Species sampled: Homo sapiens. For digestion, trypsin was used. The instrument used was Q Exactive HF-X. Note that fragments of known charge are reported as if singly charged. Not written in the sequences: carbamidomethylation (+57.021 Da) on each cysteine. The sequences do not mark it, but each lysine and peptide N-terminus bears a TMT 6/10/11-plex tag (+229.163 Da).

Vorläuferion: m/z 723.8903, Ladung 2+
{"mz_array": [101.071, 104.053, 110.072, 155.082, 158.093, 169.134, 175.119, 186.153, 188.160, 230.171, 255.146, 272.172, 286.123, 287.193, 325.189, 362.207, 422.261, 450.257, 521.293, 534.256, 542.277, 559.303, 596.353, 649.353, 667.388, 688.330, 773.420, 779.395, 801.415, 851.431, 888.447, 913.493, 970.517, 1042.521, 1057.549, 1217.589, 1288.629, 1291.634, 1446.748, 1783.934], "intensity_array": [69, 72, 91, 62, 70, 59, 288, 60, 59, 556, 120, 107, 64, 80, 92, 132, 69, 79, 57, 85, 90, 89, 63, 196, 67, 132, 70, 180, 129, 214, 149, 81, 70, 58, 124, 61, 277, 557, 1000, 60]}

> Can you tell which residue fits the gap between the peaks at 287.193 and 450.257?
Spacing 163.064 -> tyrosine (Y), residue mass 163.063.

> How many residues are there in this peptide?
The peptide has 11 residues.

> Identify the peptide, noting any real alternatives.
GYAQMAPVQPR
Estimated probability: 0.99

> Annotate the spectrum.
175.119: y1, 272.172: y2, 596.353: y5, 667.388: y6, 287.193: b1, 450.257: b2, 521.293: b3, 649.353: b4, 851.431: b6, 158.093: y1-NH3, 255.146: y2-NH3, 422.261: a2, 325.189: internal PVQ, 101.071: Q immonium, 104.053: M immonium, 230.171: tag ion

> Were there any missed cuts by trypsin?
The peptide contains none.

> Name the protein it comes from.
Laminin subunit alpha-5 (LAMA5, O15230), residues 905 to 915.